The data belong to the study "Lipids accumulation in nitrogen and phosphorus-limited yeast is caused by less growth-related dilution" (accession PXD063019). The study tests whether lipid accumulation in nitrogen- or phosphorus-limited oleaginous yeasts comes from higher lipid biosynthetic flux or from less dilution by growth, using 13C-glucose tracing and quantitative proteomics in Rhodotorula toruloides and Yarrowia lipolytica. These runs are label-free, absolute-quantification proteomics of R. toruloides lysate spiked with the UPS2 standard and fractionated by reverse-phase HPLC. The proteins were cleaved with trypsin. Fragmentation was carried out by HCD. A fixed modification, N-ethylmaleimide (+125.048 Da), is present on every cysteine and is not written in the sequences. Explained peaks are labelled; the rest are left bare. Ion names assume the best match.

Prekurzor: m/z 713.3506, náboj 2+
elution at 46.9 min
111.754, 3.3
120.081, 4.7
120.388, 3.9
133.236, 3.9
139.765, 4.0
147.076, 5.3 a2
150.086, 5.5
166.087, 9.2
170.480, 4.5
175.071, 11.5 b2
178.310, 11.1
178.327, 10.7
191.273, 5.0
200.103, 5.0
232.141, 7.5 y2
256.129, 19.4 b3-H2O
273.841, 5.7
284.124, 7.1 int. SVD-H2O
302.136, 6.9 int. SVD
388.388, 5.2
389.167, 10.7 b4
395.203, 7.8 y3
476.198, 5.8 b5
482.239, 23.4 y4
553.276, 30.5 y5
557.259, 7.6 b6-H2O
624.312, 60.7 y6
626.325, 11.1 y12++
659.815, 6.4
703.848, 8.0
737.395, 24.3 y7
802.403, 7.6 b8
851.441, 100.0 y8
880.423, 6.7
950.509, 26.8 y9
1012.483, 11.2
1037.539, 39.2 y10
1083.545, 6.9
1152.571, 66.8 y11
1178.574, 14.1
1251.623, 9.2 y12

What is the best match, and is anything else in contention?
- SSVDSVNLAASYGR, 99%

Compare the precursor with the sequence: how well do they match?
Against the calculated m/z of 713.3521, the error is -2.0 ppm.

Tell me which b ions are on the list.
b2, b4, b5 and b8.